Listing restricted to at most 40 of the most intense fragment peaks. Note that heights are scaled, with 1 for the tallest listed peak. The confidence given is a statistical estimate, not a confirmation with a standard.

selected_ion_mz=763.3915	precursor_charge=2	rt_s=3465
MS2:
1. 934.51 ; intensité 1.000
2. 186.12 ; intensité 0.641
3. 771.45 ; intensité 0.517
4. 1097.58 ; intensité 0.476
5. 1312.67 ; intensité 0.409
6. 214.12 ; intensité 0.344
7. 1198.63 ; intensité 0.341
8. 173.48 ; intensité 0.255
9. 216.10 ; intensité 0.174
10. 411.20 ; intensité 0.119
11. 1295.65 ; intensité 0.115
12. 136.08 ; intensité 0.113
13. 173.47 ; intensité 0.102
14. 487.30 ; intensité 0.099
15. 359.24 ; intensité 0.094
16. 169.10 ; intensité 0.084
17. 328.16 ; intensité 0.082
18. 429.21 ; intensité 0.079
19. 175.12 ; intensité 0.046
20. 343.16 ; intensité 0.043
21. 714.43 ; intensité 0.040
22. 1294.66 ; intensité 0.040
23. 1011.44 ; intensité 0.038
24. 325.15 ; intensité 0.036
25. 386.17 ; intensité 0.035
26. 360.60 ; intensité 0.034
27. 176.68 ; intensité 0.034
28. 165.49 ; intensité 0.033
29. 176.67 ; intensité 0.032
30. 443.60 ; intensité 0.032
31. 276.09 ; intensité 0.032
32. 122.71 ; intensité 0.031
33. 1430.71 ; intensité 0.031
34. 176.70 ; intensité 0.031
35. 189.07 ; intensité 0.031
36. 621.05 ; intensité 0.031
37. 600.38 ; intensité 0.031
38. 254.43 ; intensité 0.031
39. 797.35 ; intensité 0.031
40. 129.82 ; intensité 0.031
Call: NVNTYYGNIQALR (near certain, 99%)
Modified residues: none | Chemical formula: C67H104N20O21 | Precursor mass error: -0.0 ppm | Share of listed intensity explained: 82% | Cleavages seen: 10 of 12 | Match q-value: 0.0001 | Observed mass: 1524.768 Da | Residues the ladder does not order: N1-V2, A11-L12
What each peak is: imm. Y = 136.08, y1 = 175.12, a2 = 186.12, b2 = 214.12, int. NT = 216.10, b3 = 328.16, y3 = 359.24, b4-H2O = 411.20, b4 = 429.21, y4 = 487.30, y5 = 600.38, y6 = 714.43, y7 = 771.45, y8 = 934.51, y9 = 1097.58, y10 = 1198.63, y11-H2O = 1294.66, y11-NH3 = 1295.65, y11 = 1312.67

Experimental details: The sample was obtained from Nitratidesulfovibrio vulgaris str. Hildenborough. Sample details: strain: Hildenborough DSM 644; material: whole cell pellet; treatment: no sulfamethoxazole; dose: 0 µM; medium: hydrogen, acetate, sulfate; time: day 31, late stationary phase; extract: tryptic digest of crude extract. For digestion, trypsin was used. Note that the data were acquired on Orbitrap Fusion with HCD fragmentation.